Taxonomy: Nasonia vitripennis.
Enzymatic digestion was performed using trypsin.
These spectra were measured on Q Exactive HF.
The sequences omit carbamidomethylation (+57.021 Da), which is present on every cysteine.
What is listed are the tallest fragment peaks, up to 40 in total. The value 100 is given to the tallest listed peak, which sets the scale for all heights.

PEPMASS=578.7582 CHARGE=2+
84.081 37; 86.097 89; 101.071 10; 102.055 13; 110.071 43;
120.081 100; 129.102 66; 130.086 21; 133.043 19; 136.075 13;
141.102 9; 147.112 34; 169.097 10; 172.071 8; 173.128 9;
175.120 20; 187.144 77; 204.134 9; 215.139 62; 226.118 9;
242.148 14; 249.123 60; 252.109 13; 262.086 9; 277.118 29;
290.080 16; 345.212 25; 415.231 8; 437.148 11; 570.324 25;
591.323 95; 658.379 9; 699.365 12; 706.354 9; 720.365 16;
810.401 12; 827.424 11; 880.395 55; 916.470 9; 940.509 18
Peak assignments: [(175.120, "y1 +R"), (591.323, "y5"), (720.365, "y6 +E"), (880.395, "y7 +C"), (277.118, "b2 +FE"), (437.148, "b3 +C"), (249.123, "a2"), (102.055, "Imm-E"), (120.081, "Imm-F"), (133.043, "Imm-C(cam)"), (136.075, "Imm-Y")]
Candidates, best first:
* FECEPGYVR (confident, 99%)
Mods: only the fixed ones
Calculated mass: 1155.5019 Da
Intensity explained: 39%
Bonds covered: 4 of 8
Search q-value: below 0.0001
Observed mass: 1155.502 Da
Probably co-isolated: TLLQEPQPTK (2+), giving y1 147.112, b2 215.139, y3 345.212, y5 570.324, y6 699.365, y7 827.424, y8 940.509